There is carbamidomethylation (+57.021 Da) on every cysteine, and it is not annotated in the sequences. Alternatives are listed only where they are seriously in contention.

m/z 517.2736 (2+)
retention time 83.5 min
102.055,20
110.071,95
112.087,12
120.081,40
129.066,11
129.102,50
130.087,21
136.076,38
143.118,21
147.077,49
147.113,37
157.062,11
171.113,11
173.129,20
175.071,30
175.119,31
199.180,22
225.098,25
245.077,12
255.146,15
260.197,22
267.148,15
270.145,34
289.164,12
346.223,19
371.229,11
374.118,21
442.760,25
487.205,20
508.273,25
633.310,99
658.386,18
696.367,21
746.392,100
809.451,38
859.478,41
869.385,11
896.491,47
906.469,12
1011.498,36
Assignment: SSLIDEELK (firm)
PTMs: none; Chemical formula: C44H76N10O18; Calculated mass: 1032.5339 Da; Mass error: -1.2 ppm; Intensity explained: 49%; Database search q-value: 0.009; Protein: Mitochondrial DnaJ homolog 2 (MDJ2, P42834); Position in protein: 59-67
Marked peaks: 102.055: imm. E, 129.102: y1-H2O, 130.087: y1-NH3, 147.077: a2, 147.113: y1, 157.062: b2-H2O, 175.071: b2, 260.197: y2, 270.145: b3-H2O, 371.229: y3-H2O, 374.118: int. DEE, 487.205: int. IDEE, 508.273: precursor-H2O²⁺, 633.310: y5, 746.392: y6, 859.478: y7

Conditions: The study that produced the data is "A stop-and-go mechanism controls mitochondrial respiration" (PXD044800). Taxonomy: Saccharomyces cerevisiae. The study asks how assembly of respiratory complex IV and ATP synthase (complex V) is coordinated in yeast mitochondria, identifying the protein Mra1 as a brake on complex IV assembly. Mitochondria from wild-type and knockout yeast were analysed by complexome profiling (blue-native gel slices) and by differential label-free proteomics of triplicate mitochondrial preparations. The protease here was trypsin. Instrument of acquisition: Orbitrap Exploris 480.